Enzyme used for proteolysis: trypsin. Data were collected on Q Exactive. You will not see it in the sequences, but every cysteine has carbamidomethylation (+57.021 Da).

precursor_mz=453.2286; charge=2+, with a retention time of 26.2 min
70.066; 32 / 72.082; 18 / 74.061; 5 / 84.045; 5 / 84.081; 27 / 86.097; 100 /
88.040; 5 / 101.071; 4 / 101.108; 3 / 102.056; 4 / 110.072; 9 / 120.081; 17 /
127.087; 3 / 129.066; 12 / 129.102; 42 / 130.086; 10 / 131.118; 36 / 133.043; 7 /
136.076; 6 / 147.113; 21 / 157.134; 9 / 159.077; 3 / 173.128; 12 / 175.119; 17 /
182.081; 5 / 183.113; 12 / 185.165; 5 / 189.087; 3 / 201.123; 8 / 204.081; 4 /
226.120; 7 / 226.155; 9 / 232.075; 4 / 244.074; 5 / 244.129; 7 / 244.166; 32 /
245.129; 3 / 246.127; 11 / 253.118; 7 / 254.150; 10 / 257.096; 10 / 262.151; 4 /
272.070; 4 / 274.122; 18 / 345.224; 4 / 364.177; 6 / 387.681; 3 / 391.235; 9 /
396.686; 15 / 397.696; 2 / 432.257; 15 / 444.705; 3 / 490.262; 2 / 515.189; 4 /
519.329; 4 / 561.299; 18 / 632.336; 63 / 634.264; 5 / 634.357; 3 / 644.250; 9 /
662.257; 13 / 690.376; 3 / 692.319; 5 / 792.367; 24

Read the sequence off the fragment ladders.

The neutral mass calculated from the precursor m/z 453.2286 and charge 2+ is 904.443 Da.

The y ladder begins at 19.018 (water plus a proton) and is read from the C-terminus:
y1 175.119: +156.101 = R
y3 345.224: +170.105 = maybe A + V, or G + L/I; order not shown
y4 432.257: +87.033 = S
y5 561.299: +129.042 = E
y6 632.336: +71.037 = A
y7 792.367: +160.031 = C(+57.02)
How far from the last y ion to MH+? 113.08 = L/I

Sequence with mass gaps: LCAES<gap 170.105>R. Each L may be isoleucine.

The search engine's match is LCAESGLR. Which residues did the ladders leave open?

170.105 Da is GL, whose residues add up to 170.106.
Total: 904.444 Da calculated, 904.443 Da from the precursor.

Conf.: 0.99
Assigned peaks: y1 = 175.119; y3 = 345.224; y4 = 432.257; y5 = 561.299; y6 = 632.336; y7 = 792.367; y7++ = 396.686; b2 = 274.122; y7-H2O++ = 387.681; a2 = 246.127; imm E-H2O = 84.045; imm L/I = 86.097; imm E = 102.056; imm C(cam) = 133.043